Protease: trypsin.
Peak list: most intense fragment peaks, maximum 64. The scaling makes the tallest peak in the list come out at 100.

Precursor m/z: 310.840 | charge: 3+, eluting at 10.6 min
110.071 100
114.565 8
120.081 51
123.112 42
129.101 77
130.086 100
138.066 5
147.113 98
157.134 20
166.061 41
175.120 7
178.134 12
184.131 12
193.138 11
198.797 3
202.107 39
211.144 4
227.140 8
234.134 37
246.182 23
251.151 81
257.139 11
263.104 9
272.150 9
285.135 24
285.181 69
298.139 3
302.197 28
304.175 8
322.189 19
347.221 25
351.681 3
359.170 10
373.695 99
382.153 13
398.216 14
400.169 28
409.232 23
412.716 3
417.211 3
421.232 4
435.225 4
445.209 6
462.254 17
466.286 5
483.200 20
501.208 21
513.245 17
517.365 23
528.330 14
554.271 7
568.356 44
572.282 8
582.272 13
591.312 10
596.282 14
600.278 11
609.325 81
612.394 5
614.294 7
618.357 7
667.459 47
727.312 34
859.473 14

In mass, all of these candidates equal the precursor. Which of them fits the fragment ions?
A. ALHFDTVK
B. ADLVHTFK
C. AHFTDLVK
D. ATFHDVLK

A

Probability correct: 0.99
Interpreted peaks: 147.113 -> y1; 246.182 -> y2; 462.254 -> y4; 609.325 -> y5; 373.695 -> y6^2; 859.473 -> y7; 322.189 -> b3; 129.101 -> y1-H2O; 130.086 -> y1-NH3; 591.312 -> y5-H2O; 421.232 -> y7-H2O^2; 304.175 -> b3-H2O; 157.134 -> a2; 398.216 -> int LHF; 501.208 -> int HFDT; 513.245 -> int LHFD; 110.071 -> imm H; 120.081 -> imm F